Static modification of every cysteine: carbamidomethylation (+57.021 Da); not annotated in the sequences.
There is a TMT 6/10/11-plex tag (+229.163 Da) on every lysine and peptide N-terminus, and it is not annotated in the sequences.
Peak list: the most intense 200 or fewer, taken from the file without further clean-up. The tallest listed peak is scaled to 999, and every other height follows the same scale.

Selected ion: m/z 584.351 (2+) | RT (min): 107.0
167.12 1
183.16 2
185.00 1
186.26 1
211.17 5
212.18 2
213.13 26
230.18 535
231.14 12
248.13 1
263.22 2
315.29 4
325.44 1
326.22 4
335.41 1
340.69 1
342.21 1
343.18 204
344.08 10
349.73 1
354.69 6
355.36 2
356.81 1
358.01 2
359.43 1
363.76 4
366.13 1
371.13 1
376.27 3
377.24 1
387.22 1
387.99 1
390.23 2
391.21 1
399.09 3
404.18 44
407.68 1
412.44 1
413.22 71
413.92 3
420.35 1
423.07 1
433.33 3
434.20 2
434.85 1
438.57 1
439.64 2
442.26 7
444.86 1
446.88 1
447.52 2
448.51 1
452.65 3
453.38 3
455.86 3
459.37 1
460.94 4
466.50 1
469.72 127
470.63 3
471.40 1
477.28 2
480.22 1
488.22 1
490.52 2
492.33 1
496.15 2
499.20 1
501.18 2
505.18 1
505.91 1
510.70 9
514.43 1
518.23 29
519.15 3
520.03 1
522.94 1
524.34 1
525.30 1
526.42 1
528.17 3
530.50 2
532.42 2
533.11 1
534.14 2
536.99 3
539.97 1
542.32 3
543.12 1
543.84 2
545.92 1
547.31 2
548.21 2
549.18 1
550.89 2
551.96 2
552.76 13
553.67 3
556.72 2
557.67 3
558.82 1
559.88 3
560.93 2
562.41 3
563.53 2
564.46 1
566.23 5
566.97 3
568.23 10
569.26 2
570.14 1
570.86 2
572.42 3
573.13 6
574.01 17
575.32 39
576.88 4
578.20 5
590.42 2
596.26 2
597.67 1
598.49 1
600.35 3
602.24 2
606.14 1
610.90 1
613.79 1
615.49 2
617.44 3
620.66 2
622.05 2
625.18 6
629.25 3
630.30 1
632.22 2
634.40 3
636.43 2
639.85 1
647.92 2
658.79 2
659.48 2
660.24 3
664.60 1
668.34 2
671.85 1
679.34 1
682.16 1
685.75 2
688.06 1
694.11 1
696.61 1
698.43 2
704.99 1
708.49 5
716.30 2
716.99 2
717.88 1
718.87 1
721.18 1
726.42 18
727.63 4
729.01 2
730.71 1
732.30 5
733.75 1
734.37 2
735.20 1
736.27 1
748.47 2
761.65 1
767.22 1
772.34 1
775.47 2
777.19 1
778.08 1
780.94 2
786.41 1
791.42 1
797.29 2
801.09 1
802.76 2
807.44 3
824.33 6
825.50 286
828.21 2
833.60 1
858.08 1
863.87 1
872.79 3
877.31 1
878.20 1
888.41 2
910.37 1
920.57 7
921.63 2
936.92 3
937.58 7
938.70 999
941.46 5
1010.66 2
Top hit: LPQGTVLPN
ID confidence: 0.99
Runners-up: n/a
PTMs: only the fixed ones
Chemical formula: C50[13C]4H91N12[15N]O15
Bonds covered: 1 of 8
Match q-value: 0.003
From protein: Transmembrane CLPTM1 family protein (PAPYR_3652, A0ABQ8UM54)
Position in protein: 71-79
Taxon: Paratrimastix pyriformis
Measured neutral mass: 1166.687 Da
Identified fragments: b7 at 938.70, y2 at 230.18, y8 or b6 at 825.50, y3 or b1 at 343.18, prec-H2O 2+ at 575.32, y2-NH3 at 213.13

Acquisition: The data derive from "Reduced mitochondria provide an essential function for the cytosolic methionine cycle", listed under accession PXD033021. organism=Paratrimastix pyriformis. Conditions of this sample: material: cells; tmt channels: differential centrifugation subcellular fractions (LOPIT). The enzyme used for digestion was trypsin. Fragment spectra were generated by CID and measured on Orbitrap Fusion. MS2 resolution: low (0.5 m/z tolerance).